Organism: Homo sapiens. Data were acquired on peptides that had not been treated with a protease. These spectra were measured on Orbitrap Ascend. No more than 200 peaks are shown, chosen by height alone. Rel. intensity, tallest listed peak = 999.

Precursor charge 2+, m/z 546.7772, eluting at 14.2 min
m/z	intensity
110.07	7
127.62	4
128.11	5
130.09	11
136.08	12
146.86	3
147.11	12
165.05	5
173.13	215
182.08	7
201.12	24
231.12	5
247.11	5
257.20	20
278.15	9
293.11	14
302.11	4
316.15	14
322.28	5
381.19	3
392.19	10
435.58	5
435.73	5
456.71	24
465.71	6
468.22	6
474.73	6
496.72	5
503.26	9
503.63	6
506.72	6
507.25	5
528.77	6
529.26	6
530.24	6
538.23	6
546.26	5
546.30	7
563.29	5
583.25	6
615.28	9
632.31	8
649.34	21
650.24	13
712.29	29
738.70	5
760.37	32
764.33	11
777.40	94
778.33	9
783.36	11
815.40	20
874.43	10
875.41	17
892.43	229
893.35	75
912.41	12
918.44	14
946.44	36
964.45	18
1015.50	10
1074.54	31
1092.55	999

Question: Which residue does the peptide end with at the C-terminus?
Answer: Lysine, written K.

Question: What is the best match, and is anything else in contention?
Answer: SIDQSRQMK
Posterior probability: 99%
Close rivals: -

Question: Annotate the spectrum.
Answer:
y1 +K: 147.11
y2 +M: 278.15
y5 +SRQ: 649.34
y6 +Q: 777.40
y7 +D: 892.43
y8(2+) +I: 503.26
b2 +SI: 201.12
b3 +D: 316.15
b7: 815.40
b8 +M: 946.44
y1-NH3: 130.09
y6-NH3: 760.37
y7-H2O: 874.43
y7-NH3: 875.41
a2: 173.13
a8: 918.44
parent: 1092.55